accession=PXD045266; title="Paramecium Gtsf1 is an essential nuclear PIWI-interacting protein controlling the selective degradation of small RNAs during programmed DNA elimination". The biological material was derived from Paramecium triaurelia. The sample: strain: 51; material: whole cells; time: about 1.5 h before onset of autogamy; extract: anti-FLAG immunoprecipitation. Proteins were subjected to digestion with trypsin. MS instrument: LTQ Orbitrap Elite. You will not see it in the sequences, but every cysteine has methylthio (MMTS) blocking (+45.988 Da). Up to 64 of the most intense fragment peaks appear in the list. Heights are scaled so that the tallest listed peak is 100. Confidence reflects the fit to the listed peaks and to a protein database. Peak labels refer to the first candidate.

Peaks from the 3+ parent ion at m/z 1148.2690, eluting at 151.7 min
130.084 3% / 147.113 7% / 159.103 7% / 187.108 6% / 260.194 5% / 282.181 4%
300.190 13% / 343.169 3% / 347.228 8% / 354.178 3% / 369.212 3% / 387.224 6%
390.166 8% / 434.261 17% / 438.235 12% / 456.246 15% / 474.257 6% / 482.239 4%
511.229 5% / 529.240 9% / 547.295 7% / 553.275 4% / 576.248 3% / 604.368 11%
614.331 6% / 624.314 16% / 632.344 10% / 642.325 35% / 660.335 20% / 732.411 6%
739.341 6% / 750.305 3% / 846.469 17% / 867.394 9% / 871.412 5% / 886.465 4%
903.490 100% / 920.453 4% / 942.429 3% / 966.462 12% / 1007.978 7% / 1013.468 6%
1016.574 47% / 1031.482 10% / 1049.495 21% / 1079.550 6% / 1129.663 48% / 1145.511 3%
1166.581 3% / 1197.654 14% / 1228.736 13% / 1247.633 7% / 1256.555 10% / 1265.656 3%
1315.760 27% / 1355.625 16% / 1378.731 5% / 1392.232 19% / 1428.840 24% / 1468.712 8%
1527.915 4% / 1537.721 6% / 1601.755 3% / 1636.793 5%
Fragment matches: y(1) +K at 147.113; y(2) +I at 260.194; y(3) +S at 347.228; y(4) +S at 434.261; y(6) +GL at 604.368; y(8) +NQ at 846.469; y(9) +G at 903.490; y(10) +L at 1016.574; y(11) +L at 1129.663; y(12) +V at 1228.736; y(13) +S at 1315.760; y(14) +L at 1428.840; y(15) +V at 1527.915; y(23)(2+) at 1197.654; y(26)(2+) +PYE at 1392.232; b(2) +SV at 187.108; b(3) +I at 300.190; b(4) +S at 387.224; b(5) +S at 474.257; b(6) +W at 660.335; b(8) +PY at 920.453; b(9) +E at 1049.495; b(14) at 1601.755; y(1)-NH3 at 130.084; y(9)-NH3 at 886.465; b(3)-H2O at 282.181; b(4)-H2O at 369.212; b(5)-H2O at 456.246; b(6)-H2O at 642.325; b(9)-H2O at 1031.482; a(6) at 632.344; internal PQQ at 354.178; internal PYE at 390.166; internal PQQQ at 482.239; internal PQQQA at 553.275; internal WPYE at 576.248; internal PQQQAA at 624.314
Proposed sequence: SVISSWPYEPQQQAADQVLSVLLGNQGLSSIK
Confidence: 99%
PTMs: none | Chemical formula: C153H244N40O50 | Monoisotopic mass: 3441.7780 Da | Error: +2.1 ppm | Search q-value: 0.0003 | Measured neutral mass: 3441.785 Da | Residues whose order the peaks leave open: S1-V2, P7-Y8, P10-A14, A15-Q17, N25-Q26, G27-L28